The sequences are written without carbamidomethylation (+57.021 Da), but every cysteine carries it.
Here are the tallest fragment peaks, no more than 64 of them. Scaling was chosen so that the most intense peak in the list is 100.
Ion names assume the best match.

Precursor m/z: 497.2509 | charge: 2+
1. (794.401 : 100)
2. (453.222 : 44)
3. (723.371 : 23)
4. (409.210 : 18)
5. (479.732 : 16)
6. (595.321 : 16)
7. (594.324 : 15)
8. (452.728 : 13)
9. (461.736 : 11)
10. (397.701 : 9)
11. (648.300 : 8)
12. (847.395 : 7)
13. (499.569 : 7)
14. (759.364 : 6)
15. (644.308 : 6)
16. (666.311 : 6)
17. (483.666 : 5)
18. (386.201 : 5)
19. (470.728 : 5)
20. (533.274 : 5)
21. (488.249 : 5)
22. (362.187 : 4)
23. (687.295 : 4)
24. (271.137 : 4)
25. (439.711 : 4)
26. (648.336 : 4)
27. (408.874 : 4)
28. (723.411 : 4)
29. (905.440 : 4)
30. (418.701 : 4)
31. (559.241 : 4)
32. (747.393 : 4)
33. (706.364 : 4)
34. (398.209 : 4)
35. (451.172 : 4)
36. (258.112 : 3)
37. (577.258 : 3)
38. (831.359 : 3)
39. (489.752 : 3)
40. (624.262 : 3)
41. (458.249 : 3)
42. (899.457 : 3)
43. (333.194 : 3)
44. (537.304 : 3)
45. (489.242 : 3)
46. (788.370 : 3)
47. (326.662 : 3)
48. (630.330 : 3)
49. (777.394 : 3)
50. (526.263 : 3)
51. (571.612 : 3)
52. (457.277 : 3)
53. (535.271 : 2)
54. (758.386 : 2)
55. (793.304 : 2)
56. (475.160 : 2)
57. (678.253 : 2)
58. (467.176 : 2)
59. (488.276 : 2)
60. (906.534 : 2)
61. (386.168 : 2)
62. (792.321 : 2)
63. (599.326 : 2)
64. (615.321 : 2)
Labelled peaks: 271.137 is b3, 333.194 is int(GKF), 362.187 is y6++, 386.168 is int(QAEG), 386.201 is int(AEGK), 397.701 is y7++, 409.210 is y3, 452.728 is y8-H2O++, 453.222 is y8-NH3++, 461.736 is y8++, 488.249 is prec-H2O++, 537.304 is y4, 594.324 is y5, 723.371 is y6, 794.401 is y7, 847.395 is b8, 905.440 is y8-NH3
Interpretation: AQAEGKFDK
P(correct): 0.99
Formula: C43H68N12O15; Precursor error: -5.5 ppm; Backbone bonds with an ion: 7 of 8; Neutral mass: 992.487 Da

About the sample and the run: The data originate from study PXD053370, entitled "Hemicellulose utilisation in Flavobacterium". This sample is of Flavobacterium sp. F52 origin. Sample conditions: strain: DSM2064 (UW101); material: whole cells; medium: minimal A medium with xyloglucan. Protein digestion was performed with trypsin. Spectrometer: Orbitrap Fusion.